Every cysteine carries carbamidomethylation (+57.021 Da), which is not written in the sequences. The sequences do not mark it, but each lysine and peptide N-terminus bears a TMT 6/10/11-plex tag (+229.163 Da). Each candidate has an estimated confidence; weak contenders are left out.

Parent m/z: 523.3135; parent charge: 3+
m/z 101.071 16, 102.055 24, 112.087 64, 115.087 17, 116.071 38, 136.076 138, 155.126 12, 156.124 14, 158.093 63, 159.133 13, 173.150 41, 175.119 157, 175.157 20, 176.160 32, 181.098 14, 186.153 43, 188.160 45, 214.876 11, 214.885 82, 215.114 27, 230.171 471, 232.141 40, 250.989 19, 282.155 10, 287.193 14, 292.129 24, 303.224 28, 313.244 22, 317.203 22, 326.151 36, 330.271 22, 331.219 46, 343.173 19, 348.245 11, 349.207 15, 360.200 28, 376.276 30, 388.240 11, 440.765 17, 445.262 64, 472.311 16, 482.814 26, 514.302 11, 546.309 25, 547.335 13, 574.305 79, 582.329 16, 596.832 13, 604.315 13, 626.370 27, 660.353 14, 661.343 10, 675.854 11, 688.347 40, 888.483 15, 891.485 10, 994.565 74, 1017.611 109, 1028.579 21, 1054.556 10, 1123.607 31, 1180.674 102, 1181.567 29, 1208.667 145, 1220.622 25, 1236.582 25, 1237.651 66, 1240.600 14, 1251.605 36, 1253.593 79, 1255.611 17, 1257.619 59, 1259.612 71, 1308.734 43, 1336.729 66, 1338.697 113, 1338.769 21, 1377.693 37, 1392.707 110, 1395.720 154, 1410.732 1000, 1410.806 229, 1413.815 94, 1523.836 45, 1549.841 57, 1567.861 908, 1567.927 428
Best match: SASEGSSKK - fairly high, 90%
PTMs: only the fixed ones; Molecular formula: C58[13C]12H121N14[15N]3O22; Calculated monoisotopic mass: 1566.9186 Da; Share of listed intensity explained: 17%; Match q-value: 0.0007; From protein: ATP-dependent clpX-like chaperone, mitochondrial (CLPX, O76031); Organism: Homo sapiens; Neutral mass: 1566.919 Da; Order not shown by the fragments: S6-K8
Peaks accounted for:
ion	m/z
imm. E	102.055
cleaved tag	230.171
b1	317.203
y1	376.276
b2	388.240
y5++	482.814
y6++	547.335
b8++	596.832
b4	604.315
y8++	626.370
b5	661.343
precursor	1567.927

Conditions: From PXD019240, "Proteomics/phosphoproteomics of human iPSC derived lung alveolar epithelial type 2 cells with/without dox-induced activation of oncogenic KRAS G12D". Material from Homo sapiens was analysed. Sample details: strain: iPSC line with NKX2-1 GFP and SFTPC tdTomato reporters; material: iPSC-derived alveolar epithelial type 2 cells; genotype: doxycycline-inducible KRAS G12D in AAVS1; extract: whole proteome; tmt mix: doxycycline vs vehicle. The proteins were cleaved with trypsin. These spectra were measured on Q Exactive HF-X. Fragments with a clear isotope pattern were recalculated as singly charged ions.